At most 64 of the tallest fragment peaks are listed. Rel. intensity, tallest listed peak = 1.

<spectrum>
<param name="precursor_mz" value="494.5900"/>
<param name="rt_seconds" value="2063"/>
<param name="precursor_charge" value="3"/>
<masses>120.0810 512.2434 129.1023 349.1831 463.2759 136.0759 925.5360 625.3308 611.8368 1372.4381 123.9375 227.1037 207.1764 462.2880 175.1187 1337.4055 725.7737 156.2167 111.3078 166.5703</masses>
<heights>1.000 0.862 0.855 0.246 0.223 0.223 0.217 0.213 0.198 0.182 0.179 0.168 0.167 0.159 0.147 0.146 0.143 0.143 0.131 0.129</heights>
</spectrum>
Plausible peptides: {"VNGEKESIIYSSR": "probable, 90%"}
Precursor mass error: -2.7 ppm | Share of listed intensity explained: 30% | Backbone bonds with an ion: 4 of 12 | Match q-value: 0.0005 | Measured neutral mass: 1480.748 Da
Assigned peaks: 136.0759 imm(Y), 175.1187 y_1, 349.1831 y_3, 512.2434 y_4, 625.3308 y_5

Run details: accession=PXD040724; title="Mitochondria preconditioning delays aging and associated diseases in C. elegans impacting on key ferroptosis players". Organism of origin: Caenorhabditis elegans. The sample: material: whole worms; extract: tryptic digest of worm lysate. The digesting enzyme was trypsin. The mass spectrometer used for acquisition was Q Exactive.